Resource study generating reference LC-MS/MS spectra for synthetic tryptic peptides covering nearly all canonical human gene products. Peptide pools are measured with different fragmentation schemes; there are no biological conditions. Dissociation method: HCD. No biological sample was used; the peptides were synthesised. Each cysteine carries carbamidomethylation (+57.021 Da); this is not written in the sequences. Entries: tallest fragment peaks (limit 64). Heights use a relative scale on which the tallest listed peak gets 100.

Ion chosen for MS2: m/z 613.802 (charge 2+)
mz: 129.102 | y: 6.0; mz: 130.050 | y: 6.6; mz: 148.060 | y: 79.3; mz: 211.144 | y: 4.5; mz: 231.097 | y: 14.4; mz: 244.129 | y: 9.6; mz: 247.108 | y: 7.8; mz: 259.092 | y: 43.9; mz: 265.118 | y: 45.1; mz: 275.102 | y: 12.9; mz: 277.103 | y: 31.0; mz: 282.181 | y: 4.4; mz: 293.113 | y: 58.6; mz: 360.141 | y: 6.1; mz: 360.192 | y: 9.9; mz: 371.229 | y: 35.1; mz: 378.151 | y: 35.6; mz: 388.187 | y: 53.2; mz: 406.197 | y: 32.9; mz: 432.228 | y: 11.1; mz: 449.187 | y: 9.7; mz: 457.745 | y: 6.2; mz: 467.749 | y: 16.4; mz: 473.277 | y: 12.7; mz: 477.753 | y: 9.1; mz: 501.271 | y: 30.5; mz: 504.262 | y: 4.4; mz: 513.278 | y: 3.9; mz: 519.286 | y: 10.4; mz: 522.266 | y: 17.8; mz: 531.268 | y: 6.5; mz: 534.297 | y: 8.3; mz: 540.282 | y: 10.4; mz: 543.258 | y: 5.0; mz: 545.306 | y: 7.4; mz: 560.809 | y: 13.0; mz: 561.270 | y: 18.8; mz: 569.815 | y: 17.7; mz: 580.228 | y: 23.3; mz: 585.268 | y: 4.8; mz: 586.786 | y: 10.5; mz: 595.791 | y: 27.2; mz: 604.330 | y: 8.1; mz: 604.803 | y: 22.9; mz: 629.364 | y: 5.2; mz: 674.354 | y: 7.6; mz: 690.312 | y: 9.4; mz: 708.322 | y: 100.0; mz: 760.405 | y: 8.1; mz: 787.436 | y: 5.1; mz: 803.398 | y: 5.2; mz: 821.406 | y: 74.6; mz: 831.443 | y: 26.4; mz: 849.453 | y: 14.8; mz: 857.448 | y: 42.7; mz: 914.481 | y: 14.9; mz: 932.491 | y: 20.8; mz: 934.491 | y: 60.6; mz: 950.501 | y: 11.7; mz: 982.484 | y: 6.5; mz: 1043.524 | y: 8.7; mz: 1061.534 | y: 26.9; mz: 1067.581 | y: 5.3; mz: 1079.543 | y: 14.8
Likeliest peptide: EYLLKMATEE
Reliability: 99%
Elemental formula: C54H87N11O19S
Matched intensity: 71%
Bonds covered: 8 of 9
Measured neutral mass: 1225.589 Da
Stretches of unproven order: E1-Y2
Ions assigned: y1 (148.06); y2 (277.10); y3 (378.15); y4 (449.19); y5 (580.23); y6 (708.32); y7 (821.41); y8 (934.49); y8^2 (467.75); b2 (293.11); b3 (406.20); b4 (519.29); b7 (849.45); b8 (950.50); b9 (1079.54); y1-H2O (130.05); y2-H2O (259.09); y3-H2O (360.14); y6-H2O (690.31); y7-H2O (803.40); b2-H2O (275.10); b3-H2O (388.19); b4-H2O (501.27); b5-H2O (629.36); b6-H2O (760.41); b7-H2O (831.44); b8-H2O (932.49); b9-H2O (1061.53); b9-H2O^2 (531.27); a2 (265.12); internal TE (231.10); internal KMAT (432.23)